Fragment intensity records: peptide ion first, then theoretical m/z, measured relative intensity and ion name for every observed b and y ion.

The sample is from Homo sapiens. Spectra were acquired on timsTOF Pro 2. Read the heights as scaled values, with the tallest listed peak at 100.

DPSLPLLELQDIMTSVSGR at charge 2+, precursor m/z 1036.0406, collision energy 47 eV
(213.087,66) [b2];
(300.119,69) [b3];
(319.172,100) [y3];
(413.203,76) [b4];
(505.273,35) [y5];
(606.321,63) [y6];
(623.340,69) [b6];
(736.424,37) [b7];
(737.361,73) [y7];
(850.445,14) [y8];
(865.467,89) [b8];
(965.472,37) [y9];
(1093.531,51) [y10];
(1106.609,35) [b10];
(1206.615,15) [y11];
(1334.720,15) [b12];
(1335.657,73) [y12];
(1448.741,10) [y13];
(1561.825,26) [y14];
(1658.878,44) [y15]

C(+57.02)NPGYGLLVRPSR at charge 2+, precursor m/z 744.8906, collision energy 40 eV
(359.204,55) [y3];
(372.134,11) [b3];
(592.218,68) [b5];
(762.324,53) [b7];
(875.408,35) [b8];
(897.563,100) [y8];
(1060.626,32) [y9];
(1117.648,52) [y10];
(1130.578,56) [b10];
(1214.700,56) [y11];
(1314.662,44) [b12]

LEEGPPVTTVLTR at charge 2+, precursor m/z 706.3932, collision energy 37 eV
(243.134,39) [b2];
(276.167,21) [y2];
(372.177,25) [b3];
(389.251,31) [y3];
(429.198,64) [b4];
(488.319,55) [y4];
(526.251,22) [b5];
(589.367,17) [y5];
(623.304,26) [b6];
(690.414,100) [y6];
(722.372,20) [b7];
(789.483,4) [y7];
(823.420,21) [b8];
(886.536,89) [y8];
(983.588,50) [y9];
(1023.536,13) [b10];
(1040.610,93) [y10];
(1136.620,9) [b11];
(1169.652,61) [y11];
(1237.667,32) [b12];
(1298.695,44) [y12]

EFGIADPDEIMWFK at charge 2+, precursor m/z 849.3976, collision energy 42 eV
(277.118,13) [b2];
(294.181,31) [y2];
(334.140,38) [b3];
(447.224,36) [b4];
(480.261,68) [y3];
(518.261,35) [b5];
(611.301,100) [y4];
(633.288,36) [b6];
(724.385,37) [y5];
(845.368,9) [b8];
(853.428,34) [y6];
(968.455,29) [y7];
(974.410,12) [b9];
(1065.507,90) [y8];
(1087.494,19) [b10];
(1180.534,39) [y9];
(1218.535,20) [b11];
(1251.571,68) [y10];
(1404.614,35) [b12];
(1421.677,18) [y12]

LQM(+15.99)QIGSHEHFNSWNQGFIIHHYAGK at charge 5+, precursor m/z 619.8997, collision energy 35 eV
(275.171,61) [y3];
(438.235,68) [y4];
(571.809,55) [y10++];
(575.294,38) [y5];
(630.328,57) [b5];
(712.353,99) [y6];
(763.346,7) [b13++];
(825.437,100) [y7];
(938.521,14) [y8];
(1177.542,48) [b10]

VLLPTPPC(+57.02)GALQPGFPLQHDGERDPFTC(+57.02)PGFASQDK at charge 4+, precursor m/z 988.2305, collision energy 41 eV
(213.160,55) [b2];
(326.244,36) [b3];
(477.230,35) [y4];
(524.344,100) [b5];
(548.267,38) [y5];
(621.397,27) [b6];
(695.336,47) [y6];
(718.450,5) [b7];
(752.357,29) [y7];
(813.372,19) [y14++];
(849.410,33) [y8];
(878.480,5) [b8];
(906.404,62) [y16++];
(963.918,29) [y17++];
(1006.539,14) [b10];
(1009.441,38) [y9];
(1032.447,51) [y18++];
(1096.477,56) [y19++];
(1110.488,85) [y10];
(1201.545,96) [y21++];
(1247.682,37) [b12];
(1352.116,51) [y24++];
(1354.610,33) [y12];
(1548.824,36) [b15]